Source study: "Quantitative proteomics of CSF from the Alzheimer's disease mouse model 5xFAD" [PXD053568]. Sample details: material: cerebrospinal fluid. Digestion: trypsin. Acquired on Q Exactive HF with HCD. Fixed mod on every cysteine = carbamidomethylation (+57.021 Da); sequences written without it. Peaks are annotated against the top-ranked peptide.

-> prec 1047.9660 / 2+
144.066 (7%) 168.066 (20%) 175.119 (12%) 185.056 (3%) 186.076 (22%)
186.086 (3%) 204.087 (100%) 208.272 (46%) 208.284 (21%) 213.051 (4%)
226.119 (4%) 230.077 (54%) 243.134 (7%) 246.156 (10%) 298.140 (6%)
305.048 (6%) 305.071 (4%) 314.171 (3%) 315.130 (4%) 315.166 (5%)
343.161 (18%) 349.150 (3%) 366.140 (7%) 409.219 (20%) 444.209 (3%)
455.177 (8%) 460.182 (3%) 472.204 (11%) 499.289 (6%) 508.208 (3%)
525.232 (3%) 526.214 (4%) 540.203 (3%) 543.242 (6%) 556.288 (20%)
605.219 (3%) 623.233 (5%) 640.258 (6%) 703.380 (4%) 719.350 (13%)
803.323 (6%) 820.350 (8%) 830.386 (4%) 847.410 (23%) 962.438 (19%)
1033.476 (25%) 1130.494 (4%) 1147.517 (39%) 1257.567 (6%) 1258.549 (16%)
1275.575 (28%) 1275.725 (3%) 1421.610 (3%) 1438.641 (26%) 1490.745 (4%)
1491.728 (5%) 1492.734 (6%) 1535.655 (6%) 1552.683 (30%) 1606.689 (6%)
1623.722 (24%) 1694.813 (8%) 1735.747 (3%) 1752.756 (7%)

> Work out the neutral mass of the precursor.
A neutral mass of 2093.917 Da follows from (m/z − 1.00728) × 2.

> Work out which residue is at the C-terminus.
Arginine (R).

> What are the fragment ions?
175.119 = y1 +R | 246.156 = y2 +A | 409.219 = y3 +Y | 556.288 = y4 +F | 719.350 = y5 +Y | 847.410 = y6 +Q | 962.438 = y7 +D | 1033.476 = y8 +A | 1147.517 = y9 +N | 1275.575 = y10 +Q | 1438.641 = y11 +Y | 1552.683 = y12 +N | 1623.722 = y13 +A | 1752.756 = y14 +E | 230.077 = b2 +DN | 343.161 = b3 +L | 472.204 = b4 +E | 543.242 = b5 +A | 820.350 = b7 +NY | 830.386 = y6-NH3 | 1130.494 = y9-NH3 | 1257.567 = y10-H2O | 1258.549 = y10-NH3 | 1421.610 = y11-NH3 | 1535.655 = y12-NH3 | 1606.689 = y13-NH3 | 1735.747 = y14-NH3 | 213.051 = b2-NH3 | 455.177 = b4-NH3 | 525.232 = b5-H2O | 526.214 = b5-NH3 | 640.258 = b6-NH3 | 803.323 = b7-NH3 | 315.166 = a3 | 444.209 = a4 | 186.086 = int AN | 243.134 = int LE | 314.171 = int LEA | 315.130 = int EAN | 349.150 = int ANY

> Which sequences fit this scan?
DNLEANYQNADQYFYAR
Reliability: 99%